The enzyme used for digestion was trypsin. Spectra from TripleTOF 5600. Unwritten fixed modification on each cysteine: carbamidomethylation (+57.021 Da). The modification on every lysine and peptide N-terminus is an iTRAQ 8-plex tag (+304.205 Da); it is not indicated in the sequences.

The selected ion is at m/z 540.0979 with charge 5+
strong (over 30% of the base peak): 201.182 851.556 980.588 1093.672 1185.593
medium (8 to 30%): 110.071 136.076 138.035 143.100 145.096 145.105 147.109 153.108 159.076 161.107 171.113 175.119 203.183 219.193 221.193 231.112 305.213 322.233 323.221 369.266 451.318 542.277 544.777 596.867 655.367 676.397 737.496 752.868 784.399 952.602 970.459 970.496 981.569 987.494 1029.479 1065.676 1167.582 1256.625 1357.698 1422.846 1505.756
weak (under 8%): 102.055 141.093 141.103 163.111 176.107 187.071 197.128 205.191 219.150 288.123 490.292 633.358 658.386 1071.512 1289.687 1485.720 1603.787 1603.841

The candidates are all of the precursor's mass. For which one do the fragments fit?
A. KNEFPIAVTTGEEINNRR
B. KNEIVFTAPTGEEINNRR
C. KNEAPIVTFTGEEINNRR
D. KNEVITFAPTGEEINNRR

B, sequence KNEIVFTAPTGEEINNRR.

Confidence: 99%
Fragment ions: 175.119 = y1 | 987.494 = y8 | 544.777 = y9++ | 1185.593 = y10 | 1256.625 = y11 | 1357.698 = y12 | 752.868 = y13++ | 1603.841 = y14 | 369.266 = b1++ | 851.556 = b2 | 980.588 = b3 | 1093.672 = b4 | 596.867 = b5++ | 542.277 = y4-NH3 | 655.367 = y5-NH3 | 784.399 = y6-NH3 | 970.459 = y8-NH3 | 1071.512 = y9-NH3 | 1167.582 = y10-H2O | 1422.846 = b7-H2O | 952.602 = a3 | 159.076 = int TG | 187.071 = int GE | 102.055 = immonium E | 305.213 = intact tag